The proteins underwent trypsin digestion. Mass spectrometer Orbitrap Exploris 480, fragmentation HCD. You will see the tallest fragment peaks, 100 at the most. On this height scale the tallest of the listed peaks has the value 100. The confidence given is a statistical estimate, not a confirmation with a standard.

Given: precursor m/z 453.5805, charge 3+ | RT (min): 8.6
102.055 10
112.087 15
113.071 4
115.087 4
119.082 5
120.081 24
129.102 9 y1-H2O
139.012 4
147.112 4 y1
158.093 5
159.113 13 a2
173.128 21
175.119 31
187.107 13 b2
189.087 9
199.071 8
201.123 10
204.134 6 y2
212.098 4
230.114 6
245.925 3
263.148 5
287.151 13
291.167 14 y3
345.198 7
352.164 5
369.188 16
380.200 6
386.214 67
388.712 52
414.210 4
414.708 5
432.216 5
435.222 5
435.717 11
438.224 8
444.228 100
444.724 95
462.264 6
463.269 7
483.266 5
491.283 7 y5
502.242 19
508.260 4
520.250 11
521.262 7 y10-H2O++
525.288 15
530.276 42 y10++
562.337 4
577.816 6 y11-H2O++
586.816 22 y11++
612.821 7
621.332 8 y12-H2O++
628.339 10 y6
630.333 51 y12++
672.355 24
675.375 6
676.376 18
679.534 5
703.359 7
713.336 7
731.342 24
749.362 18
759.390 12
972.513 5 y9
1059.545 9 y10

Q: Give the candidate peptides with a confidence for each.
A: VSLSTDKHTVSGK
Match confidence: 99%

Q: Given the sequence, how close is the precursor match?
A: Computed m/z 453.5807, giving -0.3 ppm error.

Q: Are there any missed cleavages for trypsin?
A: Yes; the enzyme missed 1, after K7.